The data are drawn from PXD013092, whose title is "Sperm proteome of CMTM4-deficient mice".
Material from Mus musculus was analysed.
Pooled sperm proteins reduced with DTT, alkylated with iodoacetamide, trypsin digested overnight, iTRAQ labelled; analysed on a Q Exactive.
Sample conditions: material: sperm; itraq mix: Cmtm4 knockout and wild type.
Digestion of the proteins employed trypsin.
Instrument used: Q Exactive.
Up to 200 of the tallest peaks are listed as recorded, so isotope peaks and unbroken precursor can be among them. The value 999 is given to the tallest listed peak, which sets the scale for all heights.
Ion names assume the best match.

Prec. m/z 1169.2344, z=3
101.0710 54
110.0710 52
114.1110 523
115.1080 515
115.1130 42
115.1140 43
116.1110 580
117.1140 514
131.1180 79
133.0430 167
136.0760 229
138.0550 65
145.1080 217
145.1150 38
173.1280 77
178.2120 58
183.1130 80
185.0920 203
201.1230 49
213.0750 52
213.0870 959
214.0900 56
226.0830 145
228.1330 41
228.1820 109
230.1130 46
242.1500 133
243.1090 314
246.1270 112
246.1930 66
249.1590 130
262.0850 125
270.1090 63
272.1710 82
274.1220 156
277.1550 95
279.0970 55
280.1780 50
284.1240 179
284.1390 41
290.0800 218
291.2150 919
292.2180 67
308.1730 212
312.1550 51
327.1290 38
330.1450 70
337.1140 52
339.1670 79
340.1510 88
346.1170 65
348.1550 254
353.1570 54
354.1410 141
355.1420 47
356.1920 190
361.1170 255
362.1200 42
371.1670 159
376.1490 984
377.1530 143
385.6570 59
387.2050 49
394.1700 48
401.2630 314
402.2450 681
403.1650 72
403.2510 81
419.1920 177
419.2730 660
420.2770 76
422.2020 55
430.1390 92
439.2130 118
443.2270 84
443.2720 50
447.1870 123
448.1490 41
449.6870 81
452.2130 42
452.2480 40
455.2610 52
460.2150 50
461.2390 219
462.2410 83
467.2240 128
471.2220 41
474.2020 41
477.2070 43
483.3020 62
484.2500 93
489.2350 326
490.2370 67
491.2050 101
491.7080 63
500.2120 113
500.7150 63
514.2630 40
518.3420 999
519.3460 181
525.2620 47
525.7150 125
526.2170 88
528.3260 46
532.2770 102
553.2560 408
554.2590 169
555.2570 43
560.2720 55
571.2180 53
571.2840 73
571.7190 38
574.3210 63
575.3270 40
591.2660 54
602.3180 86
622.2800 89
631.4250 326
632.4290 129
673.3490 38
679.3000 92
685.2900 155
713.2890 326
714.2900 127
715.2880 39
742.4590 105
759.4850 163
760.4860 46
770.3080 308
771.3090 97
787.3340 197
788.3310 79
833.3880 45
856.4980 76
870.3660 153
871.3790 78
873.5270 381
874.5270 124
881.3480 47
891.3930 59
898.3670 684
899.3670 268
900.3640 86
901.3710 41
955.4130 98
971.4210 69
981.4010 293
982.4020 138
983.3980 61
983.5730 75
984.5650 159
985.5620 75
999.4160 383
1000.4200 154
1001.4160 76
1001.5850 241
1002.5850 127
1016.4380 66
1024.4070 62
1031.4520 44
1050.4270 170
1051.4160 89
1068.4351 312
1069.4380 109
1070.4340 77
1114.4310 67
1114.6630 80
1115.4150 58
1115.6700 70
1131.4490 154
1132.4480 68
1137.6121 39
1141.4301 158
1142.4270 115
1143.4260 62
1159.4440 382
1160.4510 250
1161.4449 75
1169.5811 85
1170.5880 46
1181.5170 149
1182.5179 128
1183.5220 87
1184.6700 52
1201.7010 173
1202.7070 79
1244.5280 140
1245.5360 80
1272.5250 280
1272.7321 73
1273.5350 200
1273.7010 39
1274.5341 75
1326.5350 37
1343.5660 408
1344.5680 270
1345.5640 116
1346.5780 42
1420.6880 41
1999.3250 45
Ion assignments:
- 291.2150: y1
- 419.2730: y2
- 518.3420: y3
- 631.4250: y4
- 759.4850: y5
- 873.5270: y6
- 1001.5850: y7
- 1114.6630: y8
- 1201.7010: y9
- 1272.7321: y10
- 308.1730: b1
- 439.2130: b2
- 553.2560: b3
- 713.2890: b4
- 770.3080: b5
- 898.3670: b6
- 999.4160: b7
- 1159.4440: b8
- 1272.5250: b9
- 1343.5660: b10
- 401.2630: y2-H2O
- 402.2450: y2-NH3
- 742.4590: y5-NH3
- 856.4980: y6-NH3
- 984.5650: y7-NH3
- 1184.6700: y9-NH3
- 881.3480: b6-NH3
- 981.4010: b7-H2O
- 1141.4301: b8-H2O
- 1326.5350: b10-NH3
- 280.1780: a1
- 525.2620: a3
- 685.2900: a4
- 870.3660: a6
- 971.4210: a7
- 1131.4490: a8
- 1244.5280: a9
- 173.1280: internal-SL-CO
- 183.1130: internal-SL-H2O
- 185.0920: internal-PD-CO
- 201.1230: internal-SL
- 213.0870: internal-PD
- 228.1330: internal-VQ
- 230.1130: internal-QT
- 242.1500: internal-LQ
- 243.1090: internal-QN
- 246.1270: internal-C(+57.02)I-CO
- 249.1590: internal-YI-CO
- 262.0850: internal-TC(+57.02)
- 274.1220: internal-C(+57.02)I
- 277.1550: internal-YI
- 279.0970: internal-DY
- 284.1240: internal-APD
- 290.0800: internal-C(+57.02)E
- 346.1170: internal-C(+57.02)GQ
- 356.1920: internal-LQN
- 361.1170: internal-C(+57.02)EA
- 371.1670: internal-QNQ
- 376.1490: internal-PDY
- 387.2050: internal-ILC(+57.02)
- 403.1650: internal-LC(+57.02)E
- 443.2270: internal-SLQN
- 447.1870: internal-APDY
- 448.1490: internal-C(+57.02)EAS
- 455.2610: internal-NQIV
- 474.2020: internal-LC(+57.02)EA
- 484.2500: internal-LQNQ
- 489.2350: internal-PDYI
- 602.3180: internal-PDYIL
- 101.0710: imm Q
- 133.0430: imm C(cam)
- 136.0760: imm Y
- 145.1080: tag ion
- 114.1110: reporter ion
- 115.1080: reporter ion
- 115.1130: reporter ion
- 115.1140: reporter ion
- 116.1110: reporter ion
- 117.1140: reporter ion
- 214.0900: internal-PD+i
- 292.2180: y1+i
- 362.1200: internal-C(+57.02)EA+i
- 377.1530: internal-PDY+i
- 403.2510: y2-NH3+i
- 420.2770: y2+i
- 490.2370: internal-PDYI+i
- 519.3460: y3+i
- 554.2590: b3+i
- 555.2570: b3+2i
- 632.4290: y4+i
- 714.2900: b4+i
- 715.2880: b4+2i
- 760.4860: y5+i
- 771.3090: b5+i
- 874.5270: y6+i
- 899.3670: b6+i
- 900.3640: b6+2i
- 901.3710: b6+3i
- 982.4020: b7-H2O+i
- 983.3980: b7-H2O+2i
- 985.5620: y7-NH3+i
- 1000.4200: b7+i
- 1001.4160: b7+2i
- 1002.5850: y7+i
- 1115.6700: y8+i
- 1132.4480: a8+i
- 1142.4270: b8-H2O+i
- 1143.4260: b8-H2O+2i
- 1160.4510: b8+i
- 1161.4449: b8+2i
- 1202.7070: y9+i
- 1245.5360: a9+i
- 1273.5350: b9+i
- 1274.5341: b9+2i
- 1344.5680: b10+i
- 1345.5640: b10+2i
- 1346.5780: b10+3i
Peptide: (+144.10)-YMNC(+57.02)GQTC(+57.02)IAPDYILC(+57.02)EASLQNQIVQK(+144.10)
Conf.: 99%
Modified residues: an iTRAQ 4-plex tag on the N-terminus, carbamidomethylation on C4, carbamidomethylation on C8, carbamidomethylation on C16 and an iTRAQ 4-plex tag on K27; Chemical formula: C144[13C]6H241N39[15N]2O47S4; Calculated mass: 3504.6753 Da; Mass error: +1.7 ppm; Bond coverage: 20 of 26; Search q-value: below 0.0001; Neutral mass: 3504.681 Da